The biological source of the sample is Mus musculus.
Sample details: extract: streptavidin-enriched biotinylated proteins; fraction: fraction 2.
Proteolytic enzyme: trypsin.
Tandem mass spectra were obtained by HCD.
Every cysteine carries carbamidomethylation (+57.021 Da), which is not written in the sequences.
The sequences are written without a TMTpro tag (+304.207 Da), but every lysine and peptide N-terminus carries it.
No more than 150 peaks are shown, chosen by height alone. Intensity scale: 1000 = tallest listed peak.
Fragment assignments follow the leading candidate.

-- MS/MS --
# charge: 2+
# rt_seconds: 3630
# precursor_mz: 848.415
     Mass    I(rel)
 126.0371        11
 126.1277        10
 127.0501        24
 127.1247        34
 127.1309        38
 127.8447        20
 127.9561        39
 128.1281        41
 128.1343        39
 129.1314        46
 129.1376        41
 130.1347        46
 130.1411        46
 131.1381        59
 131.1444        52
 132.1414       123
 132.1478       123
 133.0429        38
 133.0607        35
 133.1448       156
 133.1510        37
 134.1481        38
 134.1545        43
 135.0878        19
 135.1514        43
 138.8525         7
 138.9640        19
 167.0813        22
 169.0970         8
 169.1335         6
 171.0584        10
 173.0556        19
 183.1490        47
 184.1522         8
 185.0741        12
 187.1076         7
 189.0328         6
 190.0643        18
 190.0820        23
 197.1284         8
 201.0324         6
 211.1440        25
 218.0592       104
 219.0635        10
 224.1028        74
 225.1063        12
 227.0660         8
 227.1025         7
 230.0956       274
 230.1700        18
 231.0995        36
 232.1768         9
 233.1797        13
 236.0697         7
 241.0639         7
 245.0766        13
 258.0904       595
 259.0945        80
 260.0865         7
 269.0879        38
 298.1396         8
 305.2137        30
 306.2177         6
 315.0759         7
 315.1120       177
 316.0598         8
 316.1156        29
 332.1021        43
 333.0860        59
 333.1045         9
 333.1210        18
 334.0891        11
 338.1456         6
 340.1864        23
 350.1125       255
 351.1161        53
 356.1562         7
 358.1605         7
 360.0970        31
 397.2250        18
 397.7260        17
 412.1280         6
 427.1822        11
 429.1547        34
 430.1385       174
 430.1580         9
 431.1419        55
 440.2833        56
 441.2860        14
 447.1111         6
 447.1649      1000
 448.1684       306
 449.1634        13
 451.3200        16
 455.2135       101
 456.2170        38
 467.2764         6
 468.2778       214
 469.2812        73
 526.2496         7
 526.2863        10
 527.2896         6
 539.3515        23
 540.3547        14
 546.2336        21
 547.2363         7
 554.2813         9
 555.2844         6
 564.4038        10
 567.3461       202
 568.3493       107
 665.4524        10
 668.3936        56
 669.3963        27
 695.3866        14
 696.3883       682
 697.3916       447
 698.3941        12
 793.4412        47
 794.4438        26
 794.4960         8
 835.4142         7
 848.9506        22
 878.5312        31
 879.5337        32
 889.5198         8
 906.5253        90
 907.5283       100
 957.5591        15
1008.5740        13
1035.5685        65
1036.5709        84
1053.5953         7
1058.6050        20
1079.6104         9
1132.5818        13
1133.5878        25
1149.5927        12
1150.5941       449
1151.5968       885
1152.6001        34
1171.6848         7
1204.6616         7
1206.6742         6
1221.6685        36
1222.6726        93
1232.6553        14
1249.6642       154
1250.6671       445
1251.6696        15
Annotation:
y2 190.0820
y3 350.1125
y4 447.1649
y5 546.2336
b1 468.2778
b2 567.3461
b3 696.3883
b4 793.4412
b5 906.5253
b6 1035.5685
b7 1150.5941
b8 1249.6642
y2-NH3 173.0556
y3-H2O 332.1021
y3-NH3 333.0860
y4-H2O 429.1547
y4-NH3 430.1385
b7-H2O 1132.5818
a1 440.2833
a2 539.3515
a3 668.3936
a5 878.5312
a8 1221.6685
int VP-CO 169.1335
int PI-CO 183.1490
int CG-CO 190.0643
int VP 197.1284
int PI 211.1440
int CG 218.0592
int ED-H2O 227.0660
int EP 227.1025
int PC-CO 230.0956
int ED 245.0766
int PC 258.0904
int PCG 315.1120
int EPI 340.1864
int IED 358.1605
int PIED 455.2135
int PIEDV 554.2813
imm C(cam) 133.0429
cleaved tag 305.2137
reporter 126.1277
reporter 127.1247
reporter 127.1309
reporter 128.1281
reporter 128.1343
reporter 129.1314
reporter 129.1376
reporter 130.1347
reporter 130.1411
reporter 131.1381
reporter 131.1444
reporter 132.1414
reporter 132.1478
reporter 133.1448
reporter 133.1510
reporter 134.1481
reporter 134.1545
reporter 135.1514
int PI-CO isotope 184.1522
int CG isotope 219.0635
int PC-CO isotope 231.0995
int PC isotope 259.0945
cleaved tag isotope 306.2177
int PCG isotope 316.1156
y3-H2O isotope 333.1045
y3-NH3 isotope 334.0891
y3 isotope 351.1161
y4-H2O isotope 430.1580
y4-NH3 isotope 431.1419
a1 isotope 441.2860
y4 isotope 448.1684
int PIED isotope 456.2170
b1 isotope 469.2812
a2 isotope 540.3547
y5 isotope 547.2363
int PIEDV isotope 555.2844
b2 isotope 568.3493
a3 isotope 669.3963
b3 isotope 697.3916
b3 2nd isotope 698.3941
b4 isotope 794.4438
a5 isotope 879.5337
b5 isotope 907.5283
b6 isotope 1036.5709
Potential peptides:
#1 YVEPIEDVPCGN (secure)
Mods: only the fixed ones; Elemental formula: C68[13C]7H115N15[15N]2O25S; Calculated mass: 1694.8146 Da; Backbone bonds with an ion: 10 of 11; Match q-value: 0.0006; Protein match: Elongation factor 2 (Eef2, P58252); Protein positions: 457-468; Measured neutral mass: 1694.815 Da; Termini: one end was not made by the enzyme